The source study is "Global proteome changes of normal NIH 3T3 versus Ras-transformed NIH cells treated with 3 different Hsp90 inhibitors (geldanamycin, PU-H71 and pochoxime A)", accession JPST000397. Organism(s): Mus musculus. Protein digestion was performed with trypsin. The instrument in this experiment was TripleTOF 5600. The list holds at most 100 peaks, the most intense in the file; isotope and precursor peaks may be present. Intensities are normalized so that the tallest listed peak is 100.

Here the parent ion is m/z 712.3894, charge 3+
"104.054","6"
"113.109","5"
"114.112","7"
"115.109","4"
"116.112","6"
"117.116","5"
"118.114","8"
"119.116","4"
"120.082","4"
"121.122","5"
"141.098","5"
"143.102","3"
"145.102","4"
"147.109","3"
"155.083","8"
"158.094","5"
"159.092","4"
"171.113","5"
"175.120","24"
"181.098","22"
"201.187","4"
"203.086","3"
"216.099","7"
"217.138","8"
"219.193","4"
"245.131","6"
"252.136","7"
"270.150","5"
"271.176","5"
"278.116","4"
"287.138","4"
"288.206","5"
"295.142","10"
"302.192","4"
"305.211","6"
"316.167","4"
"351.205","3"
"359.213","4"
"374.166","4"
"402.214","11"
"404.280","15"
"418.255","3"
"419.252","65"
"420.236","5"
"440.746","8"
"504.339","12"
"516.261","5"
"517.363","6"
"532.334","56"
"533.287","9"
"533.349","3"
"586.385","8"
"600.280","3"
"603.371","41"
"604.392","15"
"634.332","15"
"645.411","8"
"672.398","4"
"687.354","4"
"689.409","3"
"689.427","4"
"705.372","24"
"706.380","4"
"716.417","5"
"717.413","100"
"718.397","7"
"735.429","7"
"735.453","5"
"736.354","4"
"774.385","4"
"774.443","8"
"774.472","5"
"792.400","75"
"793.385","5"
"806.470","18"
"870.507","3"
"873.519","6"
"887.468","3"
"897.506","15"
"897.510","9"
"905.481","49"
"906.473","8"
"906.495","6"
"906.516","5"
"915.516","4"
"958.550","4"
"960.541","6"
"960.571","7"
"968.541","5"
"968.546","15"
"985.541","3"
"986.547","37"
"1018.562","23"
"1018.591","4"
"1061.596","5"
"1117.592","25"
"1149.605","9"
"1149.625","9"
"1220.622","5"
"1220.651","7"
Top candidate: (+304.21)-NIANPTAMLLSATNMLR
Probability correct: 0.99
Other candidates: none found
Mods: an iTRAQ 8-plex tag on the N-terminus
Error: -3.8 ppm
Share of listed intensity explained: 66%
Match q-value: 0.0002
Source protein: Isocitrate dehydrogenase [NAD] subunit, mitochondrial (Idh3b, Q91VA7)
Protein positions: 317-333
Organism: Mus musculus
Precursor neutral mass: 2134.146 Da
Order taken from the database: P5-T6, N14-M15
Fragment annotation: b4 717.413, y7 792.400, b1 419.252, b2 532.334, y8 905.481, b3 603.371, b7 986.547, b8 1117.592, y6 705.372, y1 175.120, y9 1018.562, b7-H2O 968.546, y5 634.332, a2 504.339, y3-NH3 402.214, b6-H2O 897.510, y4 533.287, y10 1149.605, reporter 118.114, y11 1220.651, reporter 114.112, intact tag 305.211, ML internal 245.131, M immonium 104.054, reporter 116.112, y2-NH3 271.176, reporter 121.122, y1-NH3 158.094, y2 288.206, reporter 117.116, reporter 113.109, y4-NH3 516.261, reporter 119.116, b6 915.516, reporter 115.109, y7-H2O 774.385, y6 isotope 706.380, AML internal 316.167, SATN internal 374.166, y6-H2O 687.354, y8-H2O 887.468